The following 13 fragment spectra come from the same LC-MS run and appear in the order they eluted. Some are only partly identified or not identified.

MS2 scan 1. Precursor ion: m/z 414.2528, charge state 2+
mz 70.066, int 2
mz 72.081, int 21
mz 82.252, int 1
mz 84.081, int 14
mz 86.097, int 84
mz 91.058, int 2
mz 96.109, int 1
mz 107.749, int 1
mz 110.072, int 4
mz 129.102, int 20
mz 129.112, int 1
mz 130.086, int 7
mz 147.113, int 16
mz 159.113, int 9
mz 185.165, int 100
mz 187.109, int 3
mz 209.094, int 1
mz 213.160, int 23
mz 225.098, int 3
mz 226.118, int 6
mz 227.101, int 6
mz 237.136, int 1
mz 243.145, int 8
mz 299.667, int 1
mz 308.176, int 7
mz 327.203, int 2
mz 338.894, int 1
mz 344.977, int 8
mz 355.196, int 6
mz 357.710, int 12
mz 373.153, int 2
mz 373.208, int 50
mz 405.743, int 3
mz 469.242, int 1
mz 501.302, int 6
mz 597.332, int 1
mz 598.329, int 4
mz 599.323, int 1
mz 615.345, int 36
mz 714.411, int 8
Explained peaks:
mz,ion
70.066,immonium P
72.081,immonium V
84.081,immonium K-NH3
86.097,immonium L/I
129.102,y1-H2O
130.086,y1-NH3
147.113,y1
185.165,a2
213.160,b2
227.101,int. PE
243.145,int. NK
308.176,y5(2+)
327.203,b3
355.196,y3-H2O
357.710,y6(2+)
373.208,y3
405.743,parent-NH3(2+)
469.242,int. NKPE
501.302,y4
597.332,y5-H2O
615.345,y5
714.411,y6
Best match: LVNKPEK (0.80)

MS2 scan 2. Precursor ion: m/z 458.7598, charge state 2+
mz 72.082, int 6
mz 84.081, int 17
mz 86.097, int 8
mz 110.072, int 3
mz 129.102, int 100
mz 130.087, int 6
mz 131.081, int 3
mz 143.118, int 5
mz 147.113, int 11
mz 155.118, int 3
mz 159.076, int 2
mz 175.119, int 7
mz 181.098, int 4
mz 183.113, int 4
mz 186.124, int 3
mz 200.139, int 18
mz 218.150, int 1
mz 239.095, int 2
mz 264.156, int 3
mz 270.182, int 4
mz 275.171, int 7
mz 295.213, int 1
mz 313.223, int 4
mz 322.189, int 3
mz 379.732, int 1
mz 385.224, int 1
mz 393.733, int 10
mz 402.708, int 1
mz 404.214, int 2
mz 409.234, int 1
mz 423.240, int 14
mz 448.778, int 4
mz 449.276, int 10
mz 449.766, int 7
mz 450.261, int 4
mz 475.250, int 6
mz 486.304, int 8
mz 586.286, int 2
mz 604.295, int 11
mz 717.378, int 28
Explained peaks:
mz,ion
84.081,immonium K-NH3
86.097,immonium L/I
129.102,y1-H2O
130.087,y1-NH3
147.113,y1
183.113,b2-NH3
200.139,b2
218.150,y2
275.171,y3
295.213,b3-H2O
313.223,b3
404.214,y4
423.240,y8(2+)
475.250,y5
586.286,y6-H2O
604.295,y6
717.378,y7
Best match: AKLEAEGAK (0.99)

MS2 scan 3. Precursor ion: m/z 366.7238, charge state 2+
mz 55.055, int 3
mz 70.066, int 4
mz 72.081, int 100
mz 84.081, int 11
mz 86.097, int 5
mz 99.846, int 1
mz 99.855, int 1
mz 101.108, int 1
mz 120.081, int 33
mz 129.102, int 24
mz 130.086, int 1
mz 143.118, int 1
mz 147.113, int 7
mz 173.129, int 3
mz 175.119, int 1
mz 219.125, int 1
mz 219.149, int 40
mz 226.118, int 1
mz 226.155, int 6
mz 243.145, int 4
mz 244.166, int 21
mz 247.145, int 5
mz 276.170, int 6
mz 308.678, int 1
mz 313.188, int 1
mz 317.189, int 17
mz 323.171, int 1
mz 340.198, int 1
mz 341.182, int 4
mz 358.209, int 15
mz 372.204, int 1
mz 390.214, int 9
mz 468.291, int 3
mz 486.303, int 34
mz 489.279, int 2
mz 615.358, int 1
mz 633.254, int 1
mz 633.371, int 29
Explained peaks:
mz,ion
70.066,immonium P
72.081,immonium V
84.081,immonium K-NH3
101.108,a1
120.081,immonium F
129.102,y1-H2O
130.086,y1-NH3
147.113,y1
219.149,int. FV-CO
226.118,b3-NH3
226.155,y2-H2O
243.145,b3
244.166,y2
247.145,int. FV
358.209,parent-NH3(2+)
372.204,b4-H2O
390.214,b4
489.279,b5
Best match: KGGFVPK (0.55)

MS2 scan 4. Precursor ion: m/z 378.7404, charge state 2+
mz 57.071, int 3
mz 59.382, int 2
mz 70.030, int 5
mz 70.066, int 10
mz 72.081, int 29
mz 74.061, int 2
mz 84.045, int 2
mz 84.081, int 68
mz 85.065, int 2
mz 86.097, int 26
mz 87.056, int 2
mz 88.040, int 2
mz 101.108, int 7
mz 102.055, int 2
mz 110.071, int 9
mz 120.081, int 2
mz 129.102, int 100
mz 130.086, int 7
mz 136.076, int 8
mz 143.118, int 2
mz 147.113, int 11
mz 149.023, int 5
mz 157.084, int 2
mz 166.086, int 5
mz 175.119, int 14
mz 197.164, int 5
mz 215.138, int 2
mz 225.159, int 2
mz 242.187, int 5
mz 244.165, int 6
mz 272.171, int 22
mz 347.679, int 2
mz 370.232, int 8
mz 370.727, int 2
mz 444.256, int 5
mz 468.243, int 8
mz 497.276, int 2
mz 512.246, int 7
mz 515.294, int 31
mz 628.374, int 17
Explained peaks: -
Best match: unknown

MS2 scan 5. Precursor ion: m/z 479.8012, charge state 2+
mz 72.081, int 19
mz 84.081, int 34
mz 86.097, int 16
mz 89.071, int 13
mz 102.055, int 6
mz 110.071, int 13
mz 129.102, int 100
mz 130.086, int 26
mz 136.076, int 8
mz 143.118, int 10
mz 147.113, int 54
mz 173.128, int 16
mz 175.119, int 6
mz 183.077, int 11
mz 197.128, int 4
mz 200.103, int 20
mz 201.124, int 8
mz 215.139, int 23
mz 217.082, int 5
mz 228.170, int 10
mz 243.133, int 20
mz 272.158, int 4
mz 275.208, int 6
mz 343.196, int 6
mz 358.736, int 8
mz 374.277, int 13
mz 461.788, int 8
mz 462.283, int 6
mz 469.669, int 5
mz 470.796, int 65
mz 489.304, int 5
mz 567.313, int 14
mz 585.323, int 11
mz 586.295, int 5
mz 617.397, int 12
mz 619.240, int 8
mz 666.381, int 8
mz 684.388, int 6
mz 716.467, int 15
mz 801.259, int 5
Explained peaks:
mz,ion
72.081,immonium V
84.081,immonium K-NH3
86.097,immonium L/I
102.055,a1
129.102,y1-H2O
130.086,y1-NH3
147.113,y1
215.139,a2
228.170,int. VK
243.133,b2
275.208,y2
343.196,int. VKD
358.736,y6(2+)
374.277,y3
470.796,parent-H2O(2+)
489.304,y4
567.313,b5-H2O
585.323,b5
617.397,y5
666.381,b6-H2O
684.388,b6
716.467,y6
Best match: ELVKDVKK (0.95)

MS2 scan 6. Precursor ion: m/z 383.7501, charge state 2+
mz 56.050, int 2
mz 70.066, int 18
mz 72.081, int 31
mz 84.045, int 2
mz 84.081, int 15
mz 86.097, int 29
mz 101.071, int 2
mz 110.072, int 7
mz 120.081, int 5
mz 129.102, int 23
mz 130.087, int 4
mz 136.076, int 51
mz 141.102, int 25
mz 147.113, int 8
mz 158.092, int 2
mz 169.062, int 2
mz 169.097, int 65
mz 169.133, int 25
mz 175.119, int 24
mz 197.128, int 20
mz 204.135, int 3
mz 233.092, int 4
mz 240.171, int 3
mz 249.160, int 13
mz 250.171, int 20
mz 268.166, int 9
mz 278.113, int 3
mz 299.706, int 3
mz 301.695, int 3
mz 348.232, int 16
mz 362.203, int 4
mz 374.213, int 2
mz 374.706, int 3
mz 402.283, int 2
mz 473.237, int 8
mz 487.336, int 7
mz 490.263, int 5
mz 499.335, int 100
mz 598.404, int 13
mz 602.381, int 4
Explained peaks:
mz,ion
70.066,immonium P
72.081,immonium V
84.081,immonium K-NH3
141.102,a2
158.092,y1-NH3
169.097,b2
169.133,int. PV-CO
175.119,y1
197.128,int. PV
240.171,a3
250.171,y4(2+)
268.166,b3
299.706,y5(2+)
348.232,y6(2+)
402.283,y3
499.335,y4
598.404,y5
Best match: APVPVKR (0.85)

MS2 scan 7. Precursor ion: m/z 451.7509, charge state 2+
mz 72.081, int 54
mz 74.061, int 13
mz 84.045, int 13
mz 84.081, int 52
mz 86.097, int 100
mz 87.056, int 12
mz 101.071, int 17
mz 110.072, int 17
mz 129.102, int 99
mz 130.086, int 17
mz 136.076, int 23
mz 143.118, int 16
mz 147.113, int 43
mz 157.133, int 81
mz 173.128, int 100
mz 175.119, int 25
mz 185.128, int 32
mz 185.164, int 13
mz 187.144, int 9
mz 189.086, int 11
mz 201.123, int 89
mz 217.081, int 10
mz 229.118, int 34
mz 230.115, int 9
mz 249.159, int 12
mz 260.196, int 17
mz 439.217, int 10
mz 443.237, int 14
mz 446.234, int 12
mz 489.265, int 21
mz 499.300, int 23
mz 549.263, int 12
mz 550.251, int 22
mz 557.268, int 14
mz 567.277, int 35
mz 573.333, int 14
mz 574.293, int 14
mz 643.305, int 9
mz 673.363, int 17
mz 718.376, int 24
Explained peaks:
mz,ion
72.081,immonium V
74.061,immonium T
84.045,immonium E-H2O
84.081,immonium K-NH3
86.097,immonium L/I
101.071,immonium Q
129.102,y1-H2O
130.086,y1-NH3
147.113,y1
157.133,a2
185.128,b2
443.237,parent-NH3(2+)
489.265,y5
718.376,y7
Best match: ALTQGEGVK (0.45)

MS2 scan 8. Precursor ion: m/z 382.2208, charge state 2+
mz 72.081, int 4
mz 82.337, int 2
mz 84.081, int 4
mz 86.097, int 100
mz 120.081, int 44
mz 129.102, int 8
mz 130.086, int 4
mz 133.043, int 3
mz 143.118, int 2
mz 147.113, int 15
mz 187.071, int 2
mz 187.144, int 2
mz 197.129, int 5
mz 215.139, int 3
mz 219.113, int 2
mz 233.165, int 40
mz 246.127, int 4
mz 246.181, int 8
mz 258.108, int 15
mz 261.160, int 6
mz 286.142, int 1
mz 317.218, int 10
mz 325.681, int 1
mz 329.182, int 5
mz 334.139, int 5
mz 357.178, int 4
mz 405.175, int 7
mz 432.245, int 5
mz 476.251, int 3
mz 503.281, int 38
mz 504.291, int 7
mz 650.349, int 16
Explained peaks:
mz,ion
72.081,immonium V
84.081,immonium K-NH3
86.097,immonium L/I
120.081,immonium F
129.102,y1-H2O
130.086,y1-NH3
147.113,y1
187.071,int. AD
219.113,int. FA
233.165,a2
246.181,y2
258.108,int. ADA
261.160,b2
286.142,int. DAV
317.218,y3
325.681,y6(2+)
334.139,int. FAD
357.178,int. ADAV
405.175,int. FADA
432.245,y4
503.281,y5
650.349,y6
Best match: LFADAVK (0.95)

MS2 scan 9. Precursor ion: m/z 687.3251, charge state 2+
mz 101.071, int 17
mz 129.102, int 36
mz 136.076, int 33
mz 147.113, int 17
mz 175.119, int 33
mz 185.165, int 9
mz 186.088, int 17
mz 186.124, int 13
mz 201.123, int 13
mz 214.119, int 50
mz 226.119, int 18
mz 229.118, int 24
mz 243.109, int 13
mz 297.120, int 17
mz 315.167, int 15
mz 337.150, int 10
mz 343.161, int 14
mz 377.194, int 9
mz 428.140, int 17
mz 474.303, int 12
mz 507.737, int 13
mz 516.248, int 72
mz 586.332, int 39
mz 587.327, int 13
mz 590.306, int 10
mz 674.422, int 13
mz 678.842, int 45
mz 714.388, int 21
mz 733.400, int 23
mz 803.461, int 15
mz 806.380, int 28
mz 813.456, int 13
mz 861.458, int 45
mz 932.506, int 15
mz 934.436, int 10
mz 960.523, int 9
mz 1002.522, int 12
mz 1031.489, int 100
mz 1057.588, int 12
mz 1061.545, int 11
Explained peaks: -
Best match: not identified

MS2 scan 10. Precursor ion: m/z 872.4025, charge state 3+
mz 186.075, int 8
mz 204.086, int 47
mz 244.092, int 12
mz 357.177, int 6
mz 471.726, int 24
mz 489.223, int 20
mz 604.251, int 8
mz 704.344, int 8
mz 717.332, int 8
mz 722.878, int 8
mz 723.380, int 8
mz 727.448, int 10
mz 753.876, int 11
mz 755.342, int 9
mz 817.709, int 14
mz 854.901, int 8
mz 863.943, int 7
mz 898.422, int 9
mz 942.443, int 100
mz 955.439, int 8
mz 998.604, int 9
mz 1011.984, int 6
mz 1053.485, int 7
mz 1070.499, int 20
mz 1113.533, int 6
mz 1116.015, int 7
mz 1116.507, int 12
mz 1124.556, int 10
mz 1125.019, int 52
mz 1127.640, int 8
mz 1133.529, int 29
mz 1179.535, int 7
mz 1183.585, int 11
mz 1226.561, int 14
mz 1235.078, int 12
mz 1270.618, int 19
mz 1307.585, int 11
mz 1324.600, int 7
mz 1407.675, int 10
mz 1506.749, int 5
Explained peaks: -
Best match: unidentified

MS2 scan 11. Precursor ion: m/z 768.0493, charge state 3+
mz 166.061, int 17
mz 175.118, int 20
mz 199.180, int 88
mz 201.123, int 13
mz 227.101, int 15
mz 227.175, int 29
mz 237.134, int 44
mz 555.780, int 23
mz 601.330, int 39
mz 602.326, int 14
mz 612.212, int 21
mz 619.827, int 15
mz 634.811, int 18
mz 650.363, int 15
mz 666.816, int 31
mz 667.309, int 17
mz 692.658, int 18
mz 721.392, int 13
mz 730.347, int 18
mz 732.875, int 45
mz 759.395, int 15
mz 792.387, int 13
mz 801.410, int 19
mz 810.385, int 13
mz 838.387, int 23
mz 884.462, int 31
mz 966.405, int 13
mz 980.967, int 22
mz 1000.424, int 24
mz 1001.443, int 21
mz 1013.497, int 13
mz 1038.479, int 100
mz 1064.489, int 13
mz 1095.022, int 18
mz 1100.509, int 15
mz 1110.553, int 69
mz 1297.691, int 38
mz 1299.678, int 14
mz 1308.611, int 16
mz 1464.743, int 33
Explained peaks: -
Best match: none found

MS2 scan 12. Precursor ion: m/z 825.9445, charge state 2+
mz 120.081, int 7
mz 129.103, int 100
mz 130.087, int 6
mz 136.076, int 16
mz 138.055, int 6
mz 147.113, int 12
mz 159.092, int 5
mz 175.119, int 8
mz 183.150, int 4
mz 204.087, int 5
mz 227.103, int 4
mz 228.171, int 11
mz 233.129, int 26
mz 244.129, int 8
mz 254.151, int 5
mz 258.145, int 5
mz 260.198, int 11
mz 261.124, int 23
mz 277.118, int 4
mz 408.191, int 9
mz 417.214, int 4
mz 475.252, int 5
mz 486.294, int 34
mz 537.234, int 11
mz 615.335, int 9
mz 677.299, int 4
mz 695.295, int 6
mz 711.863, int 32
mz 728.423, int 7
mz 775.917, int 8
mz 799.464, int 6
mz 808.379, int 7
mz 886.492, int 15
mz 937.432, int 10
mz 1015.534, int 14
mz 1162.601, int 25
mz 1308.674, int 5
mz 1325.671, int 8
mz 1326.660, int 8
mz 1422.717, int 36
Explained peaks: -
Best match: no confident match

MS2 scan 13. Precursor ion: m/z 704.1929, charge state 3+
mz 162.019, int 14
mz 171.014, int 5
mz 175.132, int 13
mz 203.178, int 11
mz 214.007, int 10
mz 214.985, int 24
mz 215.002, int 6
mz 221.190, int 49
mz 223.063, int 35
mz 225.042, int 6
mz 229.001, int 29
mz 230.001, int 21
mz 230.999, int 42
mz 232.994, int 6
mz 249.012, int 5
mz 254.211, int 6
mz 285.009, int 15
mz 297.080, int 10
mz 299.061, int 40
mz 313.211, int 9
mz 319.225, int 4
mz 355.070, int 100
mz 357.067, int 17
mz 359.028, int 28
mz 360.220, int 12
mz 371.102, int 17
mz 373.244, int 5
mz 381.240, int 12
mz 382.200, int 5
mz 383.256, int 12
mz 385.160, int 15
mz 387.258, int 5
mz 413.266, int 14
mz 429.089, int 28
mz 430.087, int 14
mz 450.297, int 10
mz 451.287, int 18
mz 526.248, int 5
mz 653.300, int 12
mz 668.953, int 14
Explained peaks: -
Best match: no reliable match

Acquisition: The peptides result from digestion with trypsin.